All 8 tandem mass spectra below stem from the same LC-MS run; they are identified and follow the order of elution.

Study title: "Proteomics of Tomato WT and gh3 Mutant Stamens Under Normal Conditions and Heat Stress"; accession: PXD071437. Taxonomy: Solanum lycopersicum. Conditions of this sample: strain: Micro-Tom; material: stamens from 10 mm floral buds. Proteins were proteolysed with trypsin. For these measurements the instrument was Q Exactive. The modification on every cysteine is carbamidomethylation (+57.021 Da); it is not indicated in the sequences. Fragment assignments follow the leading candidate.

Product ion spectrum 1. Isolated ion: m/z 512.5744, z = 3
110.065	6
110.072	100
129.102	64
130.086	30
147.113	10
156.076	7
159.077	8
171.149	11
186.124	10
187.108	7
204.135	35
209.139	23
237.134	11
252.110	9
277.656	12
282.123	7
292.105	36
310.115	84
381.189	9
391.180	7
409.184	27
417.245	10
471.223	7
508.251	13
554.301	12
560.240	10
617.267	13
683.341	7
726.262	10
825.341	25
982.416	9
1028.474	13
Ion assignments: 110.072 -> H immonium, 129.102 -> y1-H2O, 130.086 -> y1-NH3, 147.113 -> y1, 186.124 -> y2-H2O, 187.108 -> y2-NH3, 204.135 -> y2, 209.139 -> int HV-CO, 237.134 -> int HV, 252.110 -> int HN, 277.656 -> y5++, 282.123 -> a3, 292.105 -> b3-H2O, 310.115 -> b3, 381.189 -> a4, 391.180 -> b4-H2O, 409.184 -> b4, 417.245 -> y4, 471.223 -> y8++, 508.251 -> b5, 554.301 -> y5, 560.240 -> b10++, 617.267 -> b11++, 683.341 -> y6, 982.416 -> b9, 1028.474 -> y9
Rank 1: GDHVVSEEEHNVGK, probability 0.99
Calculated monoisotopic mass: 1534.7012 Da

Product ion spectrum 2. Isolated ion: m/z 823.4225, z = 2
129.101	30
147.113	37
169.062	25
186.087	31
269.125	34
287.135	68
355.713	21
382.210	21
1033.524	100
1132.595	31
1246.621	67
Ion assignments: 129.101 -> y1-H2O, 147.113 -> y1, 169.062 -> b2-NH3, 186.087 -> b2, 269.125 -> b3-H2O, 287.135 -> b3, 382.210 -> b4-H2O, 1033.524 -> y10, 1132.595 -> y11, 1246.621 -> y12
Rank 1: GQTINVGGKDDVSEVK, probability 0.90
Calculated monoisotopic mass: 1644.8319 Da | Organism: Solanum lycopersicum

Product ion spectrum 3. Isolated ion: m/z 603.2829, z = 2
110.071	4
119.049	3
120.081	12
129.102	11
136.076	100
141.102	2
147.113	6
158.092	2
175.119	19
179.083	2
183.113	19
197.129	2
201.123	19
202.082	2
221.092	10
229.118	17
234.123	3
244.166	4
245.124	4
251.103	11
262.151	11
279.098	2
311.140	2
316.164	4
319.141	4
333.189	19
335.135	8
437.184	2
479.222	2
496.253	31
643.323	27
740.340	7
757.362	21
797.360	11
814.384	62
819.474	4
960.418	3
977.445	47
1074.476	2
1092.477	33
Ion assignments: 120.081 -> F immonium, 136.076 -> Y immonium, 158.092 -> y1-NH3, 175.119 -> y1, 201.123 -> a2, 221.092 -> int YG, 229.118 -> b2, 245.124 -> y2-NH3, 251.103 -> int DY-CO, 262.151 -> y2, 279.098 -> int DY, 311.140 -> int FY, 316.164 -> y3-NH3, 319.141 -> int GNF, 333.189 -> y3, 335.135 -> int YGN, 479.222 -> y4-NH3, 496.253 -> y4, 643.323 -> y5, 740.340 -> y6-NH3, 757.362 -> y6, 797.360 -> y7-NH3, 814.384 -> y7, 960.418 -> y8-NH3, 977.445 -> y8, 1074.476 -> y9-H2O, 1092.477 -> y9
Rank 1: LDYGNFYASR, probability 0.99
Calculated monoisotopic mass: 1204.5513 Da | Organism: Solanum lycopersicum

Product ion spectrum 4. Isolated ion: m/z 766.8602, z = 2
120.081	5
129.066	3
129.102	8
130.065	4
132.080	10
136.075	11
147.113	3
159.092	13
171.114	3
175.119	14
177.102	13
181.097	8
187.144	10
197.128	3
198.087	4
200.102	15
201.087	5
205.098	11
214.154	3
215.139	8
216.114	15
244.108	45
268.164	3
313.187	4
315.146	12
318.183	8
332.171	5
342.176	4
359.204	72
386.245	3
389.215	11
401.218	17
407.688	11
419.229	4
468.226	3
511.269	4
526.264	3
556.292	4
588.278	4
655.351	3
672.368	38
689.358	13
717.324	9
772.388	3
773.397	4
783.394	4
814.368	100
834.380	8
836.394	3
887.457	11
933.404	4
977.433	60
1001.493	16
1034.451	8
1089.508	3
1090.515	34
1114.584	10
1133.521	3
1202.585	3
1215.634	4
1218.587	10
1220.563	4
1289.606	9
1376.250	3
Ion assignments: 136.075 -> Y immonium, 159.092 -> W immonium, 175.119 -> y1, 200.102 -> int AQ, 216.114 -> a2, 244.108 -> b2, 313.187 -> int AQL, 315.146 -> b3, 342.176 -> y3-NH3, 359.204 -> y3, 407.688 -> y7++, 556.292 -> b5, 588.278 -> y5, 717.324 -> y6, 814.368 -> y7, 977.433 -> y8, 1090.515 -> y9, 1218.587 -> y10, 1289.606 -> y11
Rank 1: GWAQLYPENDPSR, probability 0.99
Calculated monoisotopic mass: 1531.7056 Da | Organism: Solanum lycopersicum
Likely co-fragmented peptide: GFLTINSQPSVNGAK (2+), giving 147.113 -> y1, 205.098 -> b2, 318.183 -> b3, 389.215 -> y4, 419.229 -> b4, 672.368 -> y7, 887.457 -> y9, 1114.584 -> y11, 1215.634 -> y12

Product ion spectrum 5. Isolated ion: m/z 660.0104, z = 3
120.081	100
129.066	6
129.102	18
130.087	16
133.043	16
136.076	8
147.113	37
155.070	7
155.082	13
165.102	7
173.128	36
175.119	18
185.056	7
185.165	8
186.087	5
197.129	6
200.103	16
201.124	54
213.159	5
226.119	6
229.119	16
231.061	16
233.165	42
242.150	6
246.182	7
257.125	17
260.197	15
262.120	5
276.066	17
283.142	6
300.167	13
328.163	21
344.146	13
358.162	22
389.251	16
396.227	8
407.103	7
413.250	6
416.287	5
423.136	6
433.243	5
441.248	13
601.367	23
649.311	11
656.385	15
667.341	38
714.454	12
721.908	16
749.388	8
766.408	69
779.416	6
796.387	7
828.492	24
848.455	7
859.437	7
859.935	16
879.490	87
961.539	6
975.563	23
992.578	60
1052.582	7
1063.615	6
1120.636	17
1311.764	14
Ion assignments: 120.081 -> F immonium, 129.102 -> y1-H2O, 130.087 -> y1-NH3, 133.043 -> C(cam) immonium, 147.113 -> y1, 233.165 -> a2, 260.197 -> y2, 407.103 -> int CDM, 423.136 -> int FCD, 656.385 -> y12++, 721.908 -> y13++, 779.416 -> y14++, 859.437 -> y15++, 1311.764 -> y12
Rank 1: IFCDMPALADRDSILIK, probability 0.90
Calculated monoisotopic mass: 1977.0064 Da | Organism: Solanum lycopersicum

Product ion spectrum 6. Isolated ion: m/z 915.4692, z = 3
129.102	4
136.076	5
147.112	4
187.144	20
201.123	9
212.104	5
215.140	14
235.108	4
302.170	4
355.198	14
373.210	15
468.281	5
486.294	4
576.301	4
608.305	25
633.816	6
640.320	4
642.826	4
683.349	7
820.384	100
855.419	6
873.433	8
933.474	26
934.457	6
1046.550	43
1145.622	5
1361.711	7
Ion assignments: 129.102 -> y1-H2O, 147.112 -> y1, 187.144 -> a2, 201.123 -> int IS, 212.104 -> int NP, 215.140 -> b2, 302.170 -> b3, 355.198 -> b4-H2O, 373.210 -> b4, 468.281 -> b5-H2O, 486.294 -> b5, 608.305 -> y5, 820.384 -> y7, 855.419 -> b9-H2O, 873.433 -> b9, 933.474 -> y8, 1046.550 -> y9, 1145.622 -> y10, 1361.711 -> y12
Rank 1: TISALTDGNPNVTVESVILPDGEQFK, probability 0.90
Calculated monoisotopic mass: 2743.3916 Da

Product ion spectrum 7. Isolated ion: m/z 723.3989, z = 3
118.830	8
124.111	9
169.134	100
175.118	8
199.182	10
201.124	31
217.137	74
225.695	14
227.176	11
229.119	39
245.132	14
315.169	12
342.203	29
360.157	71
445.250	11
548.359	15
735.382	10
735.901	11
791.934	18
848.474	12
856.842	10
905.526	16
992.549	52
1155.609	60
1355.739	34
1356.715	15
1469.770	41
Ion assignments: 175.118 -> y1, 199.182 -> int IL-CO, 201.124 -> int SL, 217.137 -> a2, 227.176 -> int IL, 229.119 -> int DI, 245.132 -> b2, 342.203 -> int DIL, 360.157 -> b3, 548.359 -> y4, 735.382 -> y12++, 791.934 -> y13++, 848.474 -> y14++, 905.526 -> y7, 992.549 -> y8, 1155.609 -> y9, 1355.739 -> y11, 1469.770 -> y12
Rank 1: LMDILINSLYSNKDIFLR, probability 0.99
Calculated monoisotopic mass: 2167.1711 Da | Organism: Solanum lycopersicum

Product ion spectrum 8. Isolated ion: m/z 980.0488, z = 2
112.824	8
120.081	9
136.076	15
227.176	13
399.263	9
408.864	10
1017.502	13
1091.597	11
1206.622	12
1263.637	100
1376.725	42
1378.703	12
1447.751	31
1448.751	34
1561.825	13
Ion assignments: 120.081 -> F immonium, 227.176 -> b2, 399.263 -> b4, 1091.597 -> y9, 1206.622 -> y10, 1263.637 -> y11, 1376.725 -> y12, 1447.751 -> y13, 1448.751 -> y13 13C
Rank 1: LLATLALGDLFQNETLAR, probability 0.90
Calculated monoisotopic mass: 1958.0837 Da | Organism: Solanum lycopersicum